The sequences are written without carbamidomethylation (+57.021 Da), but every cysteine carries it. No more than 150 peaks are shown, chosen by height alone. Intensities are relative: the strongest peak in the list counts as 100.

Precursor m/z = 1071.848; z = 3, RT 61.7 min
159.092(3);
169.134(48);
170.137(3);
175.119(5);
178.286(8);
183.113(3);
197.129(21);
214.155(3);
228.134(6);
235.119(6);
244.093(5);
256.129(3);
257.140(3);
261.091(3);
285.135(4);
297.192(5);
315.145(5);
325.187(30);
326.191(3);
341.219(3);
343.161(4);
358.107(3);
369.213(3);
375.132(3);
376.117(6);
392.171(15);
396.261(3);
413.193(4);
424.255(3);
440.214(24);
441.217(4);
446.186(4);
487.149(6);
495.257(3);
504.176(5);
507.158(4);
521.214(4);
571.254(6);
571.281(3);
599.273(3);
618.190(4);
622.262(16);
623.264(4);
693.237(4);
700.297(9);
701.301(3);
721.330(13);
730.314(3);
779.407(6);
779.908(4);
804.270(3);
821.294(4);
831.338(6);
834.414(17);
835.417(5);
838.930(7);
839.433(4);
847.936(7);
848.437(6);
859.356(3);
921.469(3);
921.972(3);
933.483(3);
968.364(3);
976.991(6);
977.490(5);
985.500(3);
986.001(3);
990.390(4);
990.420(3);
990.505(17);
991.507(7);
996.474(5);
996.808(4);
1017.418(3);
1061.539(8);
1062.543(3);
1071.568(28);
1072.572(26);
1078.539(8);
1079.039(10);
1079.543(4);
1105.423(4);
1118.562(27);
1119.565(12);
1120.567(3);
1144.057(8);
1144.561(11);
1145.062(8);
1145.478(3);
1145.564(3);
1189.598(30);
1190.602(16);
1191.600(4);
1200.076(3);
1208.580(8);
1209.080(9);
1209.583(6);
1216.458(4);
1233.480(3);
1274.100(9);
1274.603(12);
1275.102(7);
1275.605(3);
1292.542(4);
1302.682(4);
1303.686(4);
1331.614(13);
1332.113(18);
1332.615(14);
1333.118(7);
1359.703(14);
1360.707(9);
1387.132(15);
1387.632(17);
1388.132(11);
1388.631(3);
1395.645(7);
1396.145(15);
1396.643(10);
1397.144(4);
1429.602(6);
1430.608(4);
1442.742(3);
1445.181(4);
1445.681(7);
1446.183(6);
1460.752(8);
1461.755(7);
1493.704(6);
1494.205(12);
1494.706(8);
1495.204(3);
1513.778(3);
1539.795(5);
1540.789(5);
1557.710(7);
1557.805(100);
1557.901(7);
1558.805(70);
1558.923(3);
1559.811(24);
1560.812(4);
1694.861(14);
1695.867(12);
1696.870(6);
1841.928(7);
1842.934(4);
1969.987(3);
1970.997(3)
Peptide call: AGVPVQDMEMWQFHPTGIAGAGVLVTEGCR (99%)
Modified residues: only the fixed ones
Monoisotopic mass: 3212.5205 Da
Bonds covered: 26 of 29
From protein: Succinate dehydrogenase flavoprotein subunit (sdhA, P0AC43)
Location: 229-258
Precursor neutral mass: 3212.522 Da
Interpreted peaks: 175.119 [y1] | 392.171 [y3] | 521.214 [y4] | 622.262 [y5] | 721.330 [y6] | 834.414 [y7] | 933.483 [y8] | 990.505 [y9] | 1061.539 [y10] | 1118.562 [y11] | 1189.598 [y12] | 1302.682 [y13] | 1359.703 [y14] | 1460.752 [y15] | 1557.805 [y16] | 779.407 [y16++] | 1694.861 [y17] | 847.936 [y17++] | 1841.928 [y18] | 921.469 [y18++] | 1969.987 [y19] | 985.500 [y19++] | 1078.539 [y20++] | 1144.057 [y21++] | 1208.580 [y22++] | 1274.100 [y23++] | 1331.614 [y24++] | 1395.645 [y25++] | 1445.181 [y26++] | 1493.704 [y27++] | 228.134 [b3] | 325.187 [b4] | 424.255 [b5] | 1442.742 [y15-H2O] | 1539.795 [y16-H2O] | 1540.789 [y16-NH3] | 838.930 [y17-H2O++] | 976.991 [y19-NH3++] | 1200.076 [y22-NH3++] | 1387.132 [y25-NH3++] | 297.192 [a4] | 396.261 [a5] | 169.134 [int(VP-CO)] | 197.129 [int(VP)] | 235.119 [int(HP)] | 244.093 [int(QD)] | 256.129 [int(PTG)] | 257.140 [int(FH-CO)] | 261.091 [int(ME)] | 285.135 [int(FH)] | 315.145 [int(WQ)] | 341.219 [int(AGVL)] | 343.161 [int(VQD)] | 358.107 [int(DME-H2O)] | 369.213 [int(PTGI)] | 375.132 [int(QDM)] | 376.117 [int(DME)] | 413.193 [int(QFH)] | 440.214 [int(PVQD)] | 446.186 [int(MWQ)] | 504.176 [int(QDME)] | 507.158 [int(DMEM)] | 571.254 [int(PVQDM)] | 599.273 [int(WQFH)] | 700.297 [int(PVQDME)] | 159.092 [immonium W] | 170.137 [int(VP-CO) isotope] | 326.191 [b4 isotope] | 441.217 [int(PVQD) isotope] | 623.264 [y5 isotope] | 701.301 [int(PVQDME) isotope] | 779.908 [y16++ isotope] | 835.417 [y7 isotope] | 839.433 [y17-H2O++ isotope] | 848.437 [y17++ isotope] | 921.972 [y18++ isotope] | 977.490 [y19-NH3++ isotope] | 986.001 [y19++ isotope] | 991.507 [y9 isotope] | 1062.543 [y10 isotope] | 1079.039 [y20++ isotope] | 1079.543 [y20++ 2nd isotope] | 1119.565 [y11 isotope] | 1120.567 [y11 2nd isotope] | 1144.561 [y21++ isotope] | 1145.062 [y21++ 2nd isotope] | 1145.564 [y21++ 3rd isotope] | 1190.602 [y12 isotope] | 1191.600 [y12 2nd isotope] | 1209.080 [y22++ isotope] | 1209.583 [y22++ 2nd isotope] | 1274.603 [y23++ isotope] | 1275.102 [y23++ 2nd isotope] | 1275.605 [y23++ 3rd isotope] | 1303.686 [y13 isotope] | 1332.113 [y24++ isotope] | 1332.615 [y24++ 2nd isotope] | 1333.118 [y24++ 3rd isotope] | 1360.707 [y14 isotope] | 1387.632 [y25-NH3++ isotope] | 1388.132 [y25-NH3++ 2nd isotope] | 1388.631 [y25-NH3++ 3rd isotope] | 1396.145 [y25++ isotope] | 1396.643 [y25++ 2nd isotope] | 1397.144 [y25++ 3rd isotope] | 1445.681 [y26++ isotope] | 1446.183 [y26++ 2nd isotope] | 1461.755 [y15 isotope] | 1494.205 [y27++ isotope] | 1494.706 [y27++ 2nd isotope] | 1495.204 [y27++ 3rd isotope] | 1558.805 [y16 isotope] | 1559.811 [y16 2nd isotope] | 1560.812 [y16 3rd isotope] | 1695.867 [y17 isotope] | 1696.870 [y17 2nd isotope] | 1842.934 [y18 isotope] | 1970.997 [y19 isotope]

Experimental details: The sample was taken from Escherichia coli. Sample conditions: run type: fraction series; strain: K12; material: affinity pull-down eluate from cell lysate; genotype: SPA-tagged yacL; treatment: anti-FLAG pull-down, bait YacL; extract: sulfo-SDA crosslinked tryptic peptides, peptide size exclusion fraction; fraction: SEC fraction 07. The sample was digested using trypsin. Instrument used: Orbitrap Fusion Lumos.